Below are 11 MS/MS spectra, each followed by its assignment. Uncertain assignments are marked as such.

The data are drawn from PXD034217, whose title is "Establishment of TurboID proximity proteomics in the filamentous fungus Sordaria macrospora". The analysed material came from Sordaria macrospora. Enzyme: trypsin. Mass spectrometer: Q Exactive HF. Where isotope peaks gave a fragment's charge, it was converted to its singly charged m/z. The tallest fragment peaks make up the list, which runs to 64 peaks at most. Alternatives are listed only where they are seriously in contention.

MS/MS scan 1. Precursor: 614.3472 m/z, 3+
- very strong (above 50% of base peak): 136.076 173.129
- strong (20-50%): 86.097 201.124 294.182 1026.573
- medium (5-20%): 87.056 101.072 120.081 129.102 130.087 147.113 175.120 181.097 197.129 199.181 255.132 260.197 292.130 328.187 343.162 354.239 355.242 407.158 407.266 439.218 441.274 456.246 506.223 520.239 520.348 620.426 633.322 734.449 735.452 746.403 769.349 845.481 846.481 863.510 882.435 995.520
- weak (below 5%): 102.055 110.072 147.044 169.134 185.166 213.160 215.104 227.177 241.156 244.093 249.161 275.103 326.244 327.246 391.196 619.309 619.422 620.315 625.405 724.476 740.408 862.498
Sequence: unassigned
Precursor neutral mass: 1840.020 Da

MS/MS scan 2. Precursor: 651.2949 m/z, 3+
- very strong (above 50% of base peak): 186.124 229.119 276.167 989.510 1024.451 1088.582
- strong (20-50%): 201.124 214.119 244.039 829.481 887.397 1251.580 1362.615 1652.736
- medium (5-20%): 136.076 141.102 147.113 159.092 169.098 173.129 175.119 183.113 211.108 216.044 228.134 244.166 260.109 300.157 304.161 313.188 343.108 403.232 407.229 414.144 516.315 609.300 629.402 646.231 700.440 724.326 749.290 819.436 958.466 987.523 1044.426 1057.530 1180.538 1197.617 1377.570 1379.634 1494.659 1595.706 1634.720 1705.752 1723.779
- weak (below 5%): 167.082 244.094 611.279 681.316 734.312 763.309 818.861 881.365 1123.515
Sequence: (fo)-TVAGTDQAGVHYDFADTR, moderate; T(fo)VAGTDQAGVHYDFADTR, very low
Localization is not certain.
From protein: nitric oxide dioxygenase (SMACR_05696, A0A8S8ZP45)
Precursor neutral mass: 1950.863 Da
Annotated peaks for the leading candidate: 175.119 (y1); 276.167 (y2); 609.300 (y5); 724.326 (y6); 887.397 (y7); 1024.451 (y8); 1123.515 (y9); 1180.538 (y10); 1251.580 (y11); 1379.634 (y12); 1494.659 (y13); 1595.706 (y14); 1652.736 (y15); 1723.779 (y16); 229.119 (b2); 300.157 (b3); 1362.615 (y12-NH3); 681.316 (y12-H2O++); 1634.720 (y15-H2O); 1705.752 (y16-H2O); 211.108 (b2-H2O); 201.124 (a2); 228.134 (int(VAG)); 244.094 (int(DQ)); 136.076 (imm. Y)

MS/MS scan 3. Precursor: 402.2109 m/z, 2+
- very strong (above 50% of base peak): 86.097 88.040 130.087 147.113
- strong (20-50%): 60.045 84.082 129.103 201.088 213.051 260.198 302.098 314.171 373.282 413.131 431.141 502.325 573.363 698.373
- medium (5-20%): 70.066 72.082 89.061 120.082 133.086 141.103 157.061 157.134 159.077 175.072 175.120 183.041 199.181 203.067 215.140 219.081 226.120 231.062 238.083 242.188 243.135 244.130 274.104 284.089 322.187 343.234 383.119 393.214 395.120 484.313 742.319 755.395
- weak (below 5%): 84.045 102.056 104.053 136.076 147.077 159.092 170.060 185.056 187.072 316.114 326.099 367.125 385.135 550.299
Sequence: (fo)-SDAELLK, moderate; S(fo)DAELLK, very low
Localization is not certain.
From protein: Biotin carboxylase (SMACR_09567, A0A8S8ZG96)
Precursor neutral mass: 802.407 Da
Annotated peaks for the leading candidate: 147.113 (y1); 260.198 (y2); 373.282 (y3); 502.325 (y4); 573.363 (y5); 231.062 (b2); 302.098 (b3); 431.141 (b4); 129.103 (y1-H2O); 130.087 (y1-NH3); 242.188 (y2-H2O); 484.313 (y4-H2O); 213.051 (b2-H2O); 284.089 (b3-H2O); 413.131 (b4-H2O); 88.040 (a1); 203.067 (a2); 274.104 (a3); 159.077 (int(DA-CO)); 187.072 (int(DA)); 201.088 (int(AE)); 215.140 (int(EL-CO)); 243.135 (int(EL)); 314.171 (int(AEL)); 316.114 (int(DAE)); 60.045 (imm. S); 84.045 (imm. E-H2O); 84.082 (imm. K-NH3); 86.097 (imm. L/I); 102.056 (imm. E)

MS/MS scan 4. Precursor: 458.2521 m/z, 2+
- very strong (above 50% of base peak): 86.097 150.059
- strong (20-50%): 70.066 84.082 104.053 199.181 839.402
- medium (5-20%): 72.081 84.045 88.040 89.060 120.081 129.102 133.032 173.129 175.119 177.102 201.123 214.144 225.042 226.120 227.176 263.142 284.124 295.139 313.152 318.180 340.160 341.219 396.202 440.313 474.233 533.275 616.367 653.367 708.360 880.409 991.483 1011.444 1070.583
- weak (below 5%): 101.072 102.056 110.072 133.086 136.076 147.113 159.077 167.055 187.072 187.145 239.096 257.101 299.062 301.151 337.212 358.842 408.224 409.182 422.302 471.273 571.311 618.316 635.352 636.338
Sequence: LINPQSLM, high
Calculated mass: 914.4895 Da
Backbone bonds with an ion: 4 of 7
From protein: MPN domain-containing protein (SMACR_01502, A0A8S8ZL55)
Precursor neutral mass: 914.490 Da
Annotated peaks: 150.059 (y1); 263.142 (y2); 227.176 (b2); 341.219 (b3); 653.367 (b6); 635.352 (b6-H2O); 636.338 (b6-NH3); 199.181 (a2); 295.139 (int(PQS-H2O)); 313.152 (int(PQS)); 340.160 (int(NPQ)); 70.066 (imm. P); 84.045 (imm. Q-NH3); 86.097 (imm. L/I); 101.072 (imm. Q); 104.053 (imm. M)

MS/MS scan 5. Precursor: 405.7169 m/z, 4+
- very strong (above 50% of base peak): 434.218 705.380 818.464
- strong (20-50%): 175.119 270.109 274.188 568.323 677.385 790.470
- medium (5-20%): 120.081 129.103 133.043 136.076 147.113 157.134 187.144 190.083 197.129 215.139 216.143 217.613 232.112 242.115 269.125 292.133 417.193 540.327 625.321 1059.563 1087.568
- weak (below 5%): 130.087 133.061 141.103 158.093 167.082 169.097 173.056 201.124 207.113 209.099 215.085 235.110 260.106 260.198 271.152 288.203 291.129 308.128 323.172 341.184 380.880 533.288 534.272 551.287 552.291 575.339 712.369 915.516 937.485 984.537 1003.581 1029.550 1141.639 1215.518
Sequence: NRPSLHIPN(deam)GVC(cam)VR, high
Calculated mass: 1618.8362 Da
Backbone bonds with an ion: 9 of 13
Precursor neutral mass: 1618.838 Da
Annotated peaks: 175.119 (y1); 274.188 (y2); 434.218 (y3); 217.613 (y3++); 533.288 (y4); 271.152 (b2); 568.323 (b5); 705.380 (b6); 818.464 (b7); 915.516 (b8); 1087.568 (b10); 158.093 (y1-NH3); 417.193 (y3-NH3); 209.099 (y3-NH3++); 540.327 (a5); 677.385 (a6); 790.470 (a7); 173.056 (int(N(deam)G)); 201.124 (int(SL)); 232.112 (int(VC(cam)-CO)); 260.106 (int(VC(cam))); 270.109 (int(PN(deam)G)); 133.043 (imm. C(cam))

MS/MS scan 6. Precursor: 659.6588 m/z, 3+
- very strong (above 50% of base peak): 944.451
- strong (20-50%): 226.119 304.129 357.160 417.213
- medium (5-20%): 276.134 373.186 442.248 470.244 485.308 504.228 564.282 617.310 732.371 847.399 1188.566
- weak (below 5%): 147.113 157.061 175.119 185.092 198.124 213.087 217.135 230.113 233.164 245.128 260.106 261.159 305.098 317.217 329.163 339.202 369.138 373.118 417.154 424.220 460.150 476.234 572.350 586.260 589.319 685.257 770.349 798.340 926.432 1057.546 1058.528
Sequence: (fo)-GAFLFPQMIPDC(cam)SPAGLK, high
Calculated mass: 1975.9536 Da
Backbone bonds with an ion: 11 of 17
Precursor neutral mass: 1975.955 Da
Annotated peaks: 147.113 (y1); 317.217 (y3); 485.308 (y5); 732.371 (y7); 847.399 (y8); 944.451 (y9); 1188.566 (y11); 157.061 (b2); 304.129 (b3); 417.213 (b4); 564.282 (b5); 926.432 (y9-H2O); 276.134 (a3); 185.092 (int(SP)); 198.124 (int(PQ-CO)); 213.087 (int(PD)); 217.135 (int(FP-CO)); 226.119 (int(PQ)); 233.164 (int(FL-CO)); 245.128 (int(FP)); 260.106 (int(QM)); 261.159 (int(FL)); 339.202 (int(PAGL)); 357.160 (int(PQM)); 373.118 (int(PDC(cam))); 373.186 (int(FPQ)); 460.150 (int(PDC(cam)S)); 470.244 (int(PQMI)); 504.228 (int(FPQM))

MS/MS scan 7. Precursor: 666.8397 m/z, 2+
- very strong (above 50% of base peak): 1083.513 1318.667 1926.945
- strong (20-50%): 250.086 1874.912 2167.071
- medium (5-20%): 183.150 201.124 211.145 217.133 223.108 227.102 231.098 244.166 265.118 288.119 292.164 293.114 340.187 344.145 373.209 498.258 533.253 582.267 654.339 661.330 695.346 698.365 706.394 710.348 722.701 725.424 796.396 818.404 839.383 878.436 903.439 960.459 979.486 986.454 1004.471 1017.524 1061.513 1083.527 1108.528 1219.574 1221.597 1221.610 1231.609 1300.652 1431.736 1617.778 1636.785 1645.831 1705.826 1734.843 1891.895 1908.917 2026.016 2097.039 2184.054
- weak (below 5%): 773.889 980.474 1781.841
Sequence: IGTTS(fo)FPIDPEK, very low
Precursor neutral mass: 1331.665 Da
Annotated peaks: 698.365 (y6); 1061.513 (y9); 1219.574 (y11); 373.209 (b4); 960.459 (b9); 244.166 (a3)

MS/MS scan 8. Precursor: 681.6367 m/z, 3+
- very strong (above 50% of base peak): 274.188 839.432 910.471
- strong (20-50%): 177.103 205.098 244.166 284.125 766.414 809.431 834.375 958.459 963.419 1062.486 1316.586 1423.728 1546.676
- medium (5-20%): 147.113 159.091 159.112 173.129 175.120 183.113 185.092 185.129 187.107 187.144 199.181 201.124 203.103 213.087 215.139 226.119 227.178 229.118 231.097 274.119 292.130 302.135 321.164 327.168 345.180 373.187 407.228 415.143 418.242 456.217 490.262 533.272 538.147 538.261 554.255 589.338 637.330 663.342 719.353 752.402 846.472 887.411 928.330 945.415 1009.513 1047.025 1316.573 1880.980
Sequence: NYMNRDSVVEDWDAATR with an M+1 precursor, very low; N(deam)YMNRDSVVEDWDAATR, very low; NYMN(deam)RDSVVEDWDAATR, very low
Deamidation and a 13C precursor both add about 1 Da.
From protein: Actin-related protein 4 (SMACR_05805, A0A8S8ZLA6)
Precursor neutral mass: 2041.888 Da (M+1 peak)
Annotated peaks for the leading candidate: 175.120 (y1); 418.242 (y4); 533.272 (y5); 719.353 (y6); 834.375 (y7); 963.419 (y8); 1062.486 (y9); 945.415 (y8-H2O); 159.091 (imm. W)

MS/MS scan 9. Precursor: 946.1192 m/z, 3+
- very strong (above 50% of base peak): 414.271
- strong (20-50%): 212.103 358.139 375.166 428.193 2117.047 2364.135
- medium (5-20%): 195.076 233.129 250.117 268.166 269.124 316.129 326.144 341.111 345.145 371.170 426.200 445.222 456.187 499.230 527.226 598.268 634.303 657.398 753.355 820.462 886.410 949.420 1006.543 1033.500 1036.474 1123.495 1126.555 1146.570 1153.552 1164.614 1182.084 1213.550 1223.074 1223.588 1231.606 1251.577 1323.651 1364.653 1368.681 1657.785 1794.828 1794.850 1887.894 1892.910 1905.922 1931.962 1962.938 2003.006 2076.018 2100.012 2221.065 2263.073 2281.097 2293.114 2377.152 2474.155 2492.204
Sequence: GPNGFAAGVAAQHSQDYSAWYGSVPGLK with an M+1 precursor, moderate; GPN(deam)GFAAGVAAQHSQDYSAWYGSVPGLK, very low
From protein: Pyruvate dehydrogenase E1 component subunit beta (SMACR_01215, A0A8S8ZN94)
Precursor neutral mass: 2835.336 Da (M+1 peak)
Annotated peaks for the leading candidate: 414.271 (y4); 657.398 (y7); 820.462 (y8); 1006.543 (y9); 1164.614 (y11); 1657.785 (y15); 1794.850 (y16); 2221.065 (y21); 1146.570 (y22++); 1182.084 (y23++); 269.124 (b3); 326.144 (b4); 1905.922 (y17-NH3); 2492.204 (y24-H2O); 456.187 (b5-NH3); 527.226 (b6-NH3); 598.268 (b7-NH3); 753.355 (b9-H2O); 1251.577 (b25-NH3++); 268.166 (int(PGL))

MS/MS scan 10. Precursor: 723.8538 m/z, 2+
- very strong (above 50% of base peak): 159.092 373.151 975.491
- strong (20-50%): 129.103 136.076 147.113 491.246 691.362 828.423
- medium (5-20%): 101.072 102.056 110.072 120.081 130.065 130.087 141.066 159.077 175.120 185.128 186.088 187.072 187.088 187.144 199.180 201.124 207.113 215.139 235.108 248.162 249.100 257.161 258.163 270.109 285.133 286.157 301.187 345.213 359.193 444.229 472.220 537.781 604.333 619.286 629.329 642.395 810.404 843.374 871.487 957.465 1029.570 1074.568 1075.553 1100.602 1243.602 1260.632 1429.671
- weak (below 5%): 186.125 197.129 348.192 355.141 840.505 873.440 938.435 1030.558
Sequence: GEWVFHSIGGT(fo)TK, moderate; GEWVFHSIGGTT(fo)K, very low
Localization is not certain.
From protein: Biotin carboxylase (SMACR_09567, A0A8S8ZG96)
Precursor neutral mass: 1445.693 Da
Annotated peaks for the leading candidate: 147.113 (y1); 248.162 (y2); 491.246 (y5); 604.333 (y6); 691.362 (y7); 828.423 (y8); 975.491 (y9); 1074.568 (y10); 537.781 (y10++); 1260.632 (y11); 187.072 (b2); 373.151 (b3); 472.220 (b4); 619.286 (b5); 843.374 (b7); 129.103 (y1-H2O); 130.087 (y1-NH3); 359.193 (y3-H2O); 810.404 (y8-H2O); 1243.602 (y11-NH3); 355.141 (b3-H2O); 159.077 (a2); 444.229 (a4); 201.124 (int(SI)); 258.163 (int(WV-CO)); 285.133 (int(FH)); 286.157 (int(WV)); 102.056 (imm. E); 110.072 (imm. H); 120.081 (imm. F); 159.092 (imm. W)

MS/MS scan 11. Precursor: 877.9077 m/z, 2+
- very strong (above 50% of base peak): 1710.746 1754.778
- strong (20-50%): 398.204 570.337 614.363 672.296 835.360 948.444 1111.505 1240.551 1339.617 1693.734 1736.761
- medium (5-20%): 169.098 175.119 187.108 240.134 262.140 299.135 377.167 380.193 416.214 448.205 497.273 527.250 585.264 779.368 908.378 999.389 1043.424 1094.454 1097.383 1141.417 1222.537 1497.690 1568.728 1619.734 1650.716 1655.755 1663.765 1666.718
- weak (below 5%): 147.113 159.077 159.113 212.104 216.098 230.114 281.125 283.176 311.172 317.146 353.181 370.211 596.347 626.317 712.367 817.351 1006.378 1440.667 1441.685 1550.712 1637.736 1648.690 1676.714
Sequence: VSAGTVEYLYSHADDK, high
Calculated mass: 1753.8159 Da
Backbone bonds with an ion: 15 of 15
From protein: Biotin carboxylase (SMACR_09567, A0A8S8ZG96)
Precursor neutral mass: 1753.801 Da
Annotated peaks: 147.113 (y1); 262.140 (y2); 377.167 (y3); 448.205 (y4); 585.264 (y5); 672.296 (y6); 835.360 (y7); 948.444 (y8); 1111.505 (y9); 1240.551 (y10); 1339.617 (y11); 1440.667 (y12); 1497.690 (y13); 1568.728 (y14); 1655.755 (y15); 187.108 (b2); 416.214 (b5); 817.351 (y7-H2O); 1222.537 (y10-H2O); 1550.712 (y14-H2O); 1637.736 (y15-H2O); 169.098 (b2-H2O); 240.134 (b3-H2O); 398.204 (b5-H2O); 497.273 (b6-H2O); 626.317 (b7-H2O); 159.113 (a2); 159.077 (int(SA)); 212.104 (int(AGT-H2O)); 216.098 (int(SAG)); 230.114 (int(AGT)); 317.146 (int(SAGT)); 527.250 (int(YLYS))